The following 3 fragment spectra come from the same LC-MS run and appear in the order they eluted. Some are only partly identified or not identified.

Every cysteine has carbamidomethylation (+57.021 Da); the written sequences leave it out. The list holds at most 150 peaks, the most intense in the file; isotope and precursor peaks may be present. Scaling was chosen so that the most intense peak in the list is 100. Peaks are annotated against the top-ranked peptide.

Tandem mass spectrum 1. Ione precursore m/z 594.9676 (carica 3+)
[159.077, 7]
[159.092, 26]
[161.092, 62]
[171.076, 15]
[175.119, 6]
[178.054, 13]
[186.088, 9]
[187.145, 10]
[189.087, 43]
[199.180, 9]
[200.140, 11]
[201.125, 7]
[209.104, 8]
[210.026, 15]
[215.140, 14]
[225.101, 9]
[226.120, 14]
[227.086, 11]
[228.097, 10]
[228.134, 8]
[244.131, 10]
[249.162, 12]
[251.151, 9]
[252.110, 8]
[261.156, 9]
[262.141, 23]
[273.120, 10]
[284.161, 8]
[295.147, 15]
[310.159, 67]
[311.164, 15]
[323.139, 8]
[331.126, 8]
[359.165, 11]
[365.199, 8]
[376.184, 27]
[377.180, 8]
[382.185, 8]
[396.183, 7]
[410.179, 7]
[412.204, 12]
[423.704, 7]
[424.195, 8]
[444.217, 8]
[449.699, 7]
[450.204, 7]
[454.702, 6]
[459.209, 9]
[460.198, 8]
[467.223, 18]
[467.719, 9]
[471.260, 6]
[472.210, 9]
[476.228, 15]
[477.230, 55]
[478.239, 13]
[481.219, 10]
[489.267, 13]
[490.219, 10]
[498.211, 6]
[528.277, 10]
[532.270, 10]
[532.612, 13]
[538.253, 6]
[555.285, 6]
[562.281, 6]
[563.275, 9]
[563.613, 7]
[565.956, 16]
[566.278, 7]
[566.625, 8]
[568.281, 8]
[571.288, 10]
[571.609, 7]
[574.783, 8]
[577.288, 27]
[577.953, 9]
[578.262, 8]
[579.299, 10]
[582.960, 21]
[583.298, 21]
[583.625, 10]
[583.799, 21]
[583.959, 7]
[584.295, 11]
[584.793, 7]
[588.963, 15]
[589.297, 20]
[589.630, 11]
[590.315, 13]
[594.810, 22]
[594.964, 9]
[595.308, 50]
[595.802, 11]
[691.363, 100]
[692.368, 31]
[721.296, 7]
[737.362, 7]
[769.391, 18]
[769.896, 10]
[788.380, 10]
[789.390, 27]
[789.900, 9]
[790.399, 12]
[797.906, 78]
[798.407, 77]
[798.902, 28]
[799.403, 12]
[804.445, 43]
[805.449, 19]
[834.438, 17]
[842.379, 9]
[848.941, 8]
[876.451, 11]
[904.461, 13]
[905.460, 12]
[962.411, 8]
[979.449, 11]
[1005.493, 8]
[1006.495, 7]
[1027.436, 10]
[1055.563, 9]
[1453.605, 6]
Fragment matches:
y6: 691.363
y12^2+: 797.906
y12^2+ M+1: 798.407
a2: 161.092
y4: 477.230
b2: 189.087
y7: 804.445
y6 M+1: 692.368
y12^2+ M+2: 798.902
y3: 376.184
y12-NH3^2+: 789.390
y2: 262.141
y10-NH3^2+: 583.799
p-NH3^3+: 589.297
y7 M+1: 805.449
y11^2+: 769.391
y13^3+: 565.956
p-H2O^3+: 588.963
b2-H2O: 171.076
internal IT: 215.140
y5: 590.315
y12^2+ M+3: 799.403
internal GK(bio): 412.204
y10-NH3^2+ M+1: 584.295
p-NH3^3+ M+1: 589.630
b7: 979.449
y2-H2O: 244.131
y9^2+: 528.277
y11^2+ M+1: 769.896
b7-H2O^2+: 481.219
internal IT-CO: 187.145
y12^3+: 532.270
b7^2+: 490.219
b3-H2O: 228.097
p^3+: 594.964
internal HI: 251.151
b6: 842.379
y9: 1055.563
internal NH: 252.110
b7-NH3: 962.411
internal TND: 331.126
y4-NH3: 460.198
internal TG: 159.077
y10-NH3^2+ M+2: 584.793
y8^2+: 471.260
b8-NH3^2+: 538.253
Top candidate: STGK(bio)QNHITITNDK (prob. 0.85); else another sequence or form (prob. 0.15)

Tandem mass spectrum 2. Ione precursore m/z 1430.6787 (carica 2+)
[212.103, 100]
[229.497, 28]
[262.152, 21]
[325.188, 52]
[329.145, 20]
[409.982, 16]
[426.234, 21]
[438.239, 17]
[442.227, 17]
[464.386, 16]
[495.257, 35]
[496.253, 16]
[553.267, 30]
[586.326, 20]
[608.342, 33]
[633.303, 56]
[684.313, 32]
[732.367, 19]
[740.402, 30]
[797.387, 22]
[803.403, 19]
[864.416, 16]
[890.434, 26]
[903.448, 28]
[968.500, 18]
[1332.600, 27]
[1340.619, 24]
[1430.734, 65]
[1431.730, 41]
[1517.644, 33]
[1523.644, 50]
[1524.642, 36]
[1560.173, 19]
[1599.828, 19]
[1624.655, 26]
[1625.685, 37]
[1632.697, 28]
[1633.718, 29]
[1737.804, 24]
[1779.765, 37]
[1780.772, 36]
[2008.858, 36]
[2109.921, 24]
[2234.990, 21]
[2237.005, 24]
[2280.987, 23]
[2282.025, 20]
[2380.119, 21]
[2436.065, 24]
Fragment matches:
b2: 212.103
b3: 325.188
y14: 1779.765
y14 M+1: 1780.772
b5-H2O: 495.257
b6-H2O: 608.342
y12: 1517.644
y5: 684.313
b7: 740.402
y4: 553.267
y13: 1632.697
y10: 1332.600
y6: 797.387
y18: 2234.990
b4: 426.234
b9: 968.500
y3: 438.239
Top candidate: PNITSINLDLFDANYEQDLMDYQK (prob. 0.99)
Cleavage: one end was not made by the enzyme

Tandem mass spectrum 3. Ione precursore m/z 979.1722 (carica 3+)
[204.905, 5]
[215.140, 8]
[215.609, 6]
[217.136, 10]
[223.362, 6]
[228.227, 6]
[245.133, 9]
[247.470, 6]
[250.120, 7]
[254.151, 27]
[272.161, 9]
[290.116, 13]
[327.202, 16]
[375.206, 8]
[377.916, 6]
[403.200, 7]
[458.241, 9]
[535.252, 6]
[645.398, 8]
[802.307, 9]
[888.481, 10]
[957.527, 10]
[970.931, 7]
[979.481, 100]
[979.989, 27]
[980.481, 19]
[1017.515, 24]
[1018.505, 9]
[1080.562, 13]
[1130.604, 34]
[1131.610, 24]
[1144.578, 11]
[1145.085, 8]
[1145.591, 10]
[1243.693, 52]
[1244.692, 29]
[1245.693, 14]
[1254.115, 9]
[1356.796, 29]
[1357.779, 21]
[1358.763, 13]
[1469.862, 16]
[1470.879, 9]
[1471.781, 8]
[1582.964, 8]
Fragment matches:
y10: 1243.693
y9: 1130.604
y10 M+1: 1244.692
y11: 1356.796
b3-H2O: 254.151
y8: 1017.515
y9 M+1: 1131.610
y12: 1469.862
y10 M+2: 1245.693
internal TGM: 290.116
y19^2+: 1144.578
y7: 888.481
internal ML-CO: 217.136
y19^2+ M+2: 1145.591
internal ML: 245.133
b3: 272.161
a4: 375.206
y19^2+ M+1: 1145.085
y5: 645.398
b2: 215.140
y13: 1582.964
b4: 403.200
Top candidate: ITGMMLEMDNSELLILLENEEQLKK as its M+1 isotope (prob. 0.80); else ITGMMLEMDN(deam)SELLILLENEEQLKK (prob. 0.20)
Either deamidation, or the instrument picked a heavier isotope.

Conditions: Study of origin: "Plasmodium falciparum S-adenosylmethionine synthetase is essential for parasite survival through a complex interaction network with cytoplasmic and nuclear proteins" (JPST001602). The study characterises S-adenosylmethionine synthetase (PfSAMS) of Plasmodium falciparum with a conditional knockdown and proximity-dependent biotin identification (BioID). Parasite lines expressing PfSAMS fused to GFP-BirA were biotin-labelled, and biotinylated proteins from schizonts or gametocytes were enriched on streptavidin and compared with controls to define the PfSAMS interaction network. Biotin labelling (50 µM); streptavidin bead enrichment; SP3 tryptic digestion; nanoLC on HSS-T3 C18 with a 40-min gradient; Orbitrap Exploris 480 positive-mode DDA Top10; label-free quantification in MaxQuant; three technical replicates. The sample: organism: Plasmodium falciparum; strain: NF54; extract: streptavidin pull-down of biotinylated proteins; method: nanoLC-MS/MS Orbitrap Exploris 480 DDA positive mode. The peptides result from digestion with trypsin. Method used for fragmentation: HCD.